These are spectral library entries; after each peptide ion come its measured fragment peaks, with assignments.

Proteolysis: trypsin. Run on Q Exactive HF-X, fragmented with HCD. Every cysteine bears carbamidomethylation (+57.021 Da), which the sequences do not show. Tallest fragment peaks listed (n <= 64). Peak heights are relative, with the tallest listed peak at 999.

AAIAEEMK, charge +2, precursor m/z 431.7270
103.056 42
104.054 210 Imm-M
113.036 51
115.088 231 a2
120.083 999
129.068 139
129.104 150 y1-H2O
130.089 57 y1-NH3
136.078 88
143.084 131 b2
147.115 142 y1
157.136 106
158.094 59
162.093 60
171.079 63
173.131 109
175.121 463
185.131 72
187.111 41
189.072 50
199.074 83
201.090 49
201.126 50
207.116 156
215.117 140
216.101 157
218.153 99
235.111 57
245.079 70
247.079 85
256.169 42 b3
278.157 119 y2
290.150 197
313.118 56
314.101 46
318.116 68
330.134 78 internal AEE
331.129 98
365.690 104
397.225 46
403.235 256
407.204 50 y3
411.253 110
415.237 72
463.230 49
514.267 83
526.280 89
531.296 219
536.247 100 y4
607.284 442 y5
626.295 90
627.297 142
628.308 41
646.324 437
673.349 63
713.329 121
714.330 277
720.370 225 y6
726.318 51
730.372 235
743.341 90
760.369 113
771.338 56
791.413 54 y7
ID confidence: firm

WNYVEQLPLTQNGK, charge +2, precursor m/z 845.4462
120.083 27
129.104 57 y1-H2O
130.067 33
133.088 71
136.078 90 Imm-Y
147.115 35 y1
159.094 285 Imm-W
170.062 42
204.137 41 y2
214.100 105
229.121 34 internal VE
235.147 65 internal YV-CO
242.153 38 internal QL
244.095 35
244.169 55
250.121 30 internal NY-CO
258.112 36 internal EQ
263.142 47 internal YV
278.118 43 internal NY
284.107 283 b2-NH3
301.133 570 b2
318.182 108 y3
357.181 55 internal VEQ
377.187 58 internal NYV
392.187 30 internal YVE
419.176 49
429.215 47 y4-NH3
446.243 84 y4
447.173 80 b3-NH3
464.199 369 b3
515.290 38
518.246 91
520.245 34 internal YVEQ
535.270 31 a4
546.243 42 b4-NH3
547.293 183 y5
554.300 34 internal PLTQN
563.266 59 b4
633.333 30
660.383 30 y6
675.281 37 b5-NH3
692.309 30 b5
739.423 50 y7-H2O
740.406 93 y7-NH3
757.430 999 y7
803.342 33 b6-NH3
820.375 36 b6
834.409 30
870.517 221 y8
876.024 33
876.527 63
910.558 46
916.424 44 b7-NH3
933.470 65
960.465 36
981.549 95 y9-NH3
998.574 118 y9
1064.604 30
1065.620 39
1109.609 57 y10-H2O
1110.598 42 y10-NH3
1127.620 329 y10
1226.690 179 y11
1389.756 106 y12
ID confidence: firm

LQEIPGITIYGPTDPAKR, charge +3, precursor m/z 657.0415
101.073 136 Imm-Q
129.104 208
130.088 135
131.120 296
136.078 563 Imm-Y
145.099 999
147.115 289
155.083 171
173.095 780
175.122 113 y1
189.090 134
197.131 133
215.142 112
217.085 282
225.127 191 b2-NH3
242.118 114
242.154 579 b2
249.163 193
258.113 107
260.128 120
265.122 142
268.169 199 internal IPG
270.113 108
277.159 126
288.123 293
293.118 146
317.224 105
351.207 259
369.218 185 internal PGIT
371.200 595 b3
443.200 113
446.272 129
464.294 126
471.311 641 y4
482.305 133 internal PGITI
502.769 109 y9++
518.310 126
647.351 112
665.379 186
666.381 321 y12++
708.906 127
735.413 112
736.417 290
737.419 493
743.417 830 y14++
784.442 280 y7
830.490 115
841.464 544 y8
849.503 150
850.505 316
851.507 372
872.484 115
920.536 107
921.545 262
922.548 340
923.548 353
1004.529 526 y9
1035.544 174
1051.589 113
1052.591 172
1117.618 116 y10
1138.623 272
1139.626 669
1218.664 153 y11
ID confidence: firm

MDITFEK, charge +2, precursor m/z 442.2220
102.057 22 Imm-E
104.055 999 Imm-M
120.083 159 Imm-F
126.057 33
129.104 171 y1-H2O
130.071 20
130.088 98 y1-NH3
147.115 208 y1
174.061 166
175.093 25
183.115 68
185.168 90
197.132 22 internal IT-H2O
201.072 247
201.126 137 internal DI-CO
202.057 37
213.164 27
215.142 40 internal IT
219.083 257 a2
221.131 67 internal TF-CO
229.121 88 internal DI
233.168 76
240.138 58
244.169 84
247.078 406 b2
249.127 130 internal TF
258.148 184 y2-H2O
261.164 31
276.159 231 y2
277.123 65 internal FE
284.165 32
300.927 30
303.183 23
312.160 127 internal DIT-H2O
330.170 131 internal DIT
344.200 65
358.166 30
360.163 36 b3
378.171 77 internal TFE
416.269 35
418.221 58
423.230 322 y3
425.220 32
459.228 87
461.217 20 b4
472.284 30
477.243 25 internal DITF
491.258 24 internal ITFE
506.268 29 y4-H2O
516.766 36
524.279 523 y4
543.324 69
545.314 103
551.272 24
562.281 35
619.350 39 y5-H2O
637.364 457 y5
656.409 62
658.399 26
734.383 63 y6-H2O
735.371 26 y6-NH3
752.393 863 y6
752.553 19
806.408 21
ID confidence: firm

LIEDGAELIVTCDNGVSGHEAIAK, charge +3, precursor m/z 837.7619
120.083 145
129.104 116 y1-H2O
136.077 91
147.115 127 y1
185.167 69
199.183 999 a2
215.142 67 internal IE-CO
218.153 165 y2
227.179 429 b2
228.136 59
235.123 95
243.138 111 internal IE
246.184 101
249.163 125
262.154 59
277.121 63
277.158 118
300.930 135
309.185 220
355.129 65
356.222 75 b3
371.196 64 internal GAEL
373.139 59 internal EDGA
402.276 69 y4
484.173 77
486.224 144
597.255 84
599.311 133 b6
615.271 110
674.395 80
679.319 71 y13++
710.346 59 b7-H2O
725.406 64 y7
728.354 125 b7
729.843 143 y14++
735.371 69
767.727 310
779.378 234 y15++
793.390 61
812.438 185 y8
819.398 56
820.377 82
835.923 104 y16++
841.442 82 b8
892.464 129 y17++
906.532 63
917.009 55
917.506 69
956.992 87 y18++
968.520 64 y10
984.488 93
1021.006 53 y20++
1028.504 84
1034.033 103
1055.547 72
1078.531 62 y21++
1082.580 81 y11
1143.066 147 y22++
1143.549 169
1197.585 72 y12
1250.616 66
1357.622 80 y13
1458.679 213 y14
1557.758 157 y15
ID confidence: firm

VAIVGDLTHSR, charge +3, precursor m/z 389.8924
110.073 45 Imm-H
120.083 112
129.104 265 internal VG-CO
130.088 54
136.078 239
143.120 614 a2
147.115 139
157.099 57 internal VG
157.136 488 internal AI-CO
158.094 50 y1-NH3
171.115 470 b2
175.121 347 y1
182.131 297
183.115 352
185.131 296 internal AI
185.167 600 internal IV-CO
187.147 66 internal LT-CO
200.142 171
201.127 49 internal DL-CO
210.127 143
213.163 152 internal IV
215.142 54 internal LT
216.116 88
228.137 54
229.120 55 internal DL
239.178 52
245.096 54
250.635 52 y4++
262.154 122 y2
272.127 140 internal VGD
274.191 85
275.657 53
284.201 80 b3
307.179 105 y5++
321.128 58
322.191 999
339.681 64
347.194 154
364.693 83 y6++
373.260 205
380.216 230
382.195 99
384.198 57 y7-H2O++
393.204 530 y7++
399.215 234 y3
433.733 52 y8-H2O++
437.220 360
438.234 233
442.738 518 y8++
499.285 87 y9++
500.263 360 y4
516.322 45
519.301 45
534.799 45 y10++
536.327 107
550.305 288
592.317 60
593.318 127
613.350 306 y5
693.378 56
728.377 144 y6
768.381 51 y7-NH3
785.400 976 y7
884.469 392 y8
ID confidence: firm